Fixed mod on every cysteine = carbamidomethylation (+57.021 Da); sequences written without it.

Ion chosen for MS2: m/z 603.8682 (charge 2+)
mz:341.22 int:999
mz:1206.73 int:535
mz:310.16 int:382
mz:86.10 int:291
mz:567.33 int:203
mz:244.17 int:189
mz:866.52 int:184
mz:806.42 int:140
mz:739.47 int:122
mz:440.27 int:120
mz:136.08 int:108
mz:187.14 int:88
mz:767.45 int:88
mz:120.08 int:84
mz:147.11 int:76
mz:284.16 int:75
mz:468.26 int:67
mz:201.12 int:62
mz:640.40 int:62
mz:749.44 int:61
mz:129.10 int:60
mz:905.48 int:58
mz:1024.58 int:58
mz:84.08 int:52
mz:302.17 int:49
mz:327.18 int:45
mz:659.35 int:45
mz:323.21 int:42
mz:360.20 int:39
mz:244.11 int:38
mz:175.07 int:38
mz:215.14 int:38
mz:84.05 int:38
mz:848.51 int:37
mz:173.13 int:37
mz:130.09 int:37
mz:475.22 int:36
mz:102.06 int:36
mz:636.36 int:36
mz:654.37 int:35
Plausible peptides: {"K(bio)LVSIVPPK": "highly likely"}
Calculated monoisotopic mass: 1205.7206 Da | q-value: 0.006 | Organism: Arabidopsis thaliana | Observed mass: 1205.722 Da | Order taken from the database: K1-L2
Assignments:
mz:341.22 int:999 y3
mz:1206.73 int:535 prec
mz:310.16 int:382 unassigned
mz:86.10 int:291 immonium L/I
mz:567.33 int:203 b3
mz:244.17 int:189 y2
mz:866.52 int:184 b6
mz:806.42 int:140 unassigned
mz:739.47 int:122 y7
mz:440.27 int:120 a2
mz:136.08 int:108 unassigned
mz:187.14 int:88 unassigned
mz:767.45 int:88 b5
mz:120.08 int:84 unassigned
mz:147.11 int:76 y1
mz:284.16 int:75 unassigned
mz:468.26 int:67 b2
mz:201.12 int:62 int. SI
mz:640.40 int:62 y6
mz:749.44 int:61 b5-H2O
mz:129.10 int:60 y1-H2O
mz:905.48 int:58 unassigned
mz:1024.58 int:58 unassigned
mz:84.08 int:52 immonium K-NH3
mz:302.17 int:49 unassigned
mz:327.18 int:45 a1
mz:659.35 int:45 unassigned
mz:323.21 int:42 y3-H2O
mz:360.20 int:39 unassigned
mz:244.11 int:38 unassigned
mz:175.07 int:38 unassigned
mz:215.14 int:38 unassigned
mz:84.05 int:38 unassigned
mz:848.51 int:37 b6-H2O
mz:173.13 int:37 int. SI-CO
mz:130.09 int:37 y1-NH3
mz:475.22 int:36 unassigned
mz:102.06 int:36 unassigned
mz:636.36 int:36 b4-H2O
mz:654.37 int:35 b4

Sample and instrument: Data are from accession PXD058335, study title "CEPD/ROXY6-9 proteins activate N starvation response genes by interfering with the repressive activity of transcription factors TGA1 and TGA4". Source species: Arabidopsis thaliana. Sample conditions: strain: Col-0; material: root; treatment: biotin 150 µM, 1 h; extract: streptavidin pull-down of biotinylated proteins. Proteolysis: trypsin. Note that the instrument was Q Exactive HF. Charge deconvolution was applied to those fragments whose charge was readable.